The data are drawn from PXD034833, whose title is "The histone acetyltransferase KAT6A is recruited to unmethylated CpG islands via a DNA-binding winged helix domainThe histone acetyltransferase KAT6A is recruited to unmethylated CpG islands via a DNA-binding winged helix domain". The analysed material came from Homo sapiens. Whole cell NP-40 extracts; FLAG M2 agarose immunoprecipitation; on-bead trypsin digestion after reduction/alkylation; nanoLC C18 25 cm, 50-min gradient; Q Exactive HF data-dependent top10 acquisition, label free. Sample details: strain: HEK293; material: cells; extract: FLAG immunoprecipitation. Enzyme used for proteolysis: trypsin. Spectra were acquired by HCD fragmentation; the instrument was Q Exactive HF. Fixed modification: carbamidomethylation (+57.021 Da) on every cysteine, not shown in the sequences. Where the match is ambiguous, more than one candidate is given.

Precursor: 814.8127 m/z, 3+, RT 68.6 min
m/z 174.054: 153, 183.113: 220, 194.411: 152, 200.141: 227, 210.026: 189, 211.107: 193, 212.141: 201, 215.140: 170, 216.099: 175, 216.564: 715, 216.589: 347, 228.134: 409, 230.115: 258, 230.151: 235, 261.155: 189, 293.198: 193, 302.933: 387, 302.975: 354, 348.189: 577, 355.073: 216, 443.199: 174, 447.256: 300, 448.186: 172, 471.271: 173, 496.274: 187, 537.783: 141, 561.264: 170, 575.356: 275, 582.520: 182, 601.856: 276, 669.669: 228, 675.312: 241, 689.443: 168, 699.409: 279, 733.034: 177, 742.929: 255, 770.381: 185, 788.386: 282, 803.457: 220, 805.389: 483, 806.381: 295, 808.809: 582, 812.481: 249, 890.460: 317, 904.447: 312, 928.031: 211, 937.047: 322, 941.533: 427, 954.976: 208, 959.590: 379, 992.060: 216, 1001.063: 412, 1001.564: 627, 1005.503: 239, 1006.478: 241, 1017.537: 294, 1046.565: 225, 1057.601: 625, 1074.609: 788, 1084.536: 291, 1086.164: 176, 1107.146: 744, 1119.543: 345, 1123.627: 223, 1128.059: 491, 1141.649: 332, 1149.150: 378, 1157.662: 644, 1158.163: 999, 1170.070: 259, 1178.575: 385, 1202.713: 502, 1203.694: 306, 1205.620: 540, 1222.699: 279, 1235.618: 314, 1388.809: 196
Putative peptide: KTVLEQLELSVKDGTILKVSNK (very high, 99%)
Modifications: none
Calculated mass: 2441.4105 Da
Precursor error: +2.4 ppm
Share of listed intensity explained: 48%
Protein: Histone acetyltransferase KAT6A (KAT6A, Q92794)
Protein positions: 45-66
Precursor neutral mass: 2441.416 Da
Fragment matches:
261.155 → y2+
348.189 → y3+
447.256 → y4+
575.356 → y5+
959.590 → y9+
1074.609 → y10+
1202.713 → y11+
601.856 → y11++
1388.809 → y13+
1001.063 → y18++
1057.601 → y19++
1107.146 → y20++
1157.662 → y21++
230.151 → b2+
699.409 → b6+
812.481 → b7+
941.533 → b8+
471.271 → b8++
1141.649 → b10+
742.929 → y14-NH3++
928.031 → y17-NH3++
992.060 → y18-H2O++
1149.150 → y21-NH3++
212.141 → b2-H2O+
1123.627 → b10-H2O+
1222.699 → b11-H2O+
808.809 → precursor-H2O+++
215.140 → internal-TI
1001.564 → y18++ isotope
1158.163 → y21++ isotope